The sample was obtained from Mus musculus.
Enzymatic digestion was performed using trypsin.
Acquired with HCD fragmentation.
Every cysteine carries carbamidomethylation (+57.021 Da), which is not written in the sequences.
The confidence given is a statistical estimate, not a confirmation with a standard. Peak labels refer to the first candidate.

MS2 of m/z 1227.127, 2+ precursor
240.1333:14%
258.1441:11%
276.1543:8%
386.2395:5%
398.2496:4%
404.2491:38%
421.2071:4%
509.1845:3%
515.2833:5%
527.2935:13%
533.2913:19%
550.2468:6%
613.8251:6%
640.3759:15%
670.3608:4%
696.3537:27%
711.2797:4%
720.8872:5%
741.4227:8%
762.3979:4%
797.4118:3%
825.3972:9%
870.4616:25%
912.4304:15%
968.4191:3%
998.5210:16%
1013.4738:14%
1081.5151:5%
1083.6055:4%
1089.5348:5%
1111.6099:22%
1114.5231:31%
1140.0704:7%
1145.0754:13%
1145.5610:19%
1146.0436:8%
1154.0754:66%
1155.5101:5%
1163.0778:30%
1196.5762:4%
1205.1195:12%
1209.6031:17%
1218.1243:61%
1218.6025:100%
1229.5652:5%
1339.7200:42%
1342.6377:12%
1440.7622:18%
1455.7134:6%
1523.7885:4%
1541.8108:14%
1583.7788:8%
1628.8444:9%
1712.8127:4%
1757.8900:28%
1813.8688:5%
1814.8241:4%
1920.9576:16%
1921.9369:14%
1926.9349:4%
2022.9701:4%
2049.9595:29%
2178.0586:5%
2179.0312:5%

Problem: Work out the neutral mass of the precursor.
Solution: Taking the proton mass 1.00728 off the m/z and then multiplying by 2 gives 2452.239 Da.

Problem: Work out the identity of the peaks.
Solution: 258.1441 y2-H2O | 276.1543 y2 | 386.2395 y3-H2O | 398.2496 b3 | 404.2491 y3 | 421.2071 internal YEK | 509.1845 internal SEYE | 515.2833 y4-H2O | 527.2935 b4 | 533.2913 y4 | 550.2468 internal EYEK | 613.8251 b10++ | 640.3759 b5 | 670.3608 b11++ | 696.3537 y5 | 720.8872 b12++ | 741.4227 b6 | 762.3979 b13-H2O++ | 825.3972 y6 | 870.4616 b7 | 912.4304 y7 | 998.5210 b8 | 1013.4738 y8 | 1083.6055 a9 | 1089.5348 b18++ | 1111.6099 b9 | 1114.5231 y9 | 1140.0704 y19-H2O++ | 1145.0754 b19-H2O++ | 1145.5610 b19-NH3++ | 1154.0754 b19++ | 1209.6031 b10-NH3 | 1218.1243 p-H2O++ | 1218.6025 p-NH3++ | 1339.7200 b11 | 1342.6377 y11 | 1440.7622 b12 | 1455.7134 y12 | 1523.7885 b13-H2O | 1541.8108 b13 | 1583.7788 y13 | 1628.8444 b14 | 1712.8127 y14 | 1757.8900 b15 | 1813.8688 y15 | 1920.9576 b16 | 1926.9349 y16 | 2178.0586 b18

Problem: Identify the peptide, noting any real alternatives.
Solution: RIQEITEQLDITTSEYEKEK
Estimated confidence: almost certain

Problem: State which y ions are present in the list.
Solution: y2, y3, y4, y5, y6, y7, y8, y9, y11, y12, y13, y14, y15 and y16.

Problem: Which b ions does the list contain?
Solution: b3, b4, b5, b6, b7, b8, b9, b10, b11, b12, b13, b14, b15, b16, b18 and b19.

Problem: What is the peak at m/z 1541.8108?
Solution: m/z 1541.8108 is labelled b13, which refers to the first 13 residues (RIQEITEQLDITT), charge 1+.

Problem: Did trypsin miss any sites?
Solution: 2, namely after R1 and K18.